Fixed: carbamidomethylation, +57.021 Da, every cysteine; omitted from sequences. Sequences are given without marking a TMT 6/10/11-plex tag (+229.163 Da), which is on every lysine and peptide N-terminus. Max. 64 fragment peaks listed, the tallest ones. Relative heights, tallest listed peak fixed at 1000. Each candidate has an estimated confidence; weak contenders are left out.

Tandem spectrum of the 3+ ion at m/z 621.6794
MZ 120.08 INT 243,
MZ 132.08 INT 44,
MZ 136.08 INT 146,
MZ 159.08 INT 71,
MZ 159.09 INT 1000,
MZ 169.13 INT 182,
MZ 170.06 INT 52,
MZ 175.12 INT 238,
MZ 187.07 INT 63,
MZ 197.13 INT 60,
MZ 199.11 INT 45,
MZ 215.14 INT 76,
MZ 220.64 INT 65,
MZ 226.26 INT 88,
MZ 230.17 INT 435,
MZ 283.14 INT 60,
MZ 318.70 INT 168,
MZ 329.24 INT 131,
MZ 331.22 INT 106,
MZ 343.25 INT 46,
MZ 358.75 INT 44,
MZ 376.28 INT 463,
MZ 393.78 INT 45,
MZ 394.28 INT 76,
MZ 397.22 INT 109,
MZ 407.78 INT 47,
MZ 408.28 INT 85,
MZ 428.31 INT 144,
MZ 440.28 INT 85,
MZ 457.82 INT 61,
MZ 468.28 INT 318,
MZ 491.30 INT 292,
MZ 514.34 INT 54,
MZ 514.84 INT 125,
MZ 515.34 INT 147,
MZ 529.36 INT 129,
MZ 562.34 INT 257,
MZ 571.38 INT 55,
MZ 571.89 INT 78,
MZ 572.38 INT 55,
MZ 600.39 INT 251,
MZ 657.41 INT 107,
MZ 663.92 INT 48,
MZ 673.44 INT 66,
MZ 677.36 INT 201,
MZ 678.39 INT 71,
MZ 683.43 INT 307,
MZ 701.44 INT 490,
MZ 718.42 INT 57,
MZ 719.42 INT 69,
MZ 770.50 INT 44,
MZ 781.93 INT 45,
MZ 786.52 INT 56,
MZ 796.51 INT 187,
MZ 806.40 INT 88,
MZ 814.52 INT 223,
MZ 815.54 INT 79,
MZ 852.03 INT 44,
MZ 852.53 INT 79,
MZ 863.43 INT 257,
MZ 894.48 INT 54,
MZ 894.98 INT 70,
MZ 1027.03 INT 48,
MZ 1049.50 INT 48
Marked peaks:
- y1 +K, 376.28
- y2 +D, 491.30
- y3 +A, 562.34
- y4 +D, 677.36
- y5 +E, 806.40
- y6 +G, 863.43
- y7 +W, 1049.50
- b1 +V, 329.24
- b2 +V, 428.31
- b3 +T, 529.36
- b4 +A, 600.39
- b5 +T, 701.44
- b6 +L, 814.52
- b5-H2O, 683.43
- b6-H2O, 796.51
- a5, 673.44
- internal-GE-CO, 159.08
- internal-GE, 187.07
- internal-TL-H2O, 197.13
- internal-TL, 215.14
- imm W, 159.09
- cleaved tag, 230.17
Proposed peptides:
- VVTATLWGEDADK: very strong, 99%
Modifications: only the fixed ones
Elemental formula: C78[13C]8H137N17[15N]2O26
Calculated mass: 1862.0191 Da
Share of listed intensity explained: 58%
Backbone bonds with an ion: 12 of 12
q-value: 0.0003
Observed mass: 1862.016 Da
Stretches of unproven order: none

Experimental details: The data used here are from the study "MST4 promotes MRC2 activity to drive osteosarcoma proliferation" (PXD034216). The material is from Homo sapiens. Conditions of this sample: strain: SaOS-2; material: osteosarcoma cells; tmt mix: MST4 overexpression and empty vector control, three replicates each. The digest was prepared with trypsin. The instrument in this experiment was Orbitrap Fusion; ions were fragmented by HCD.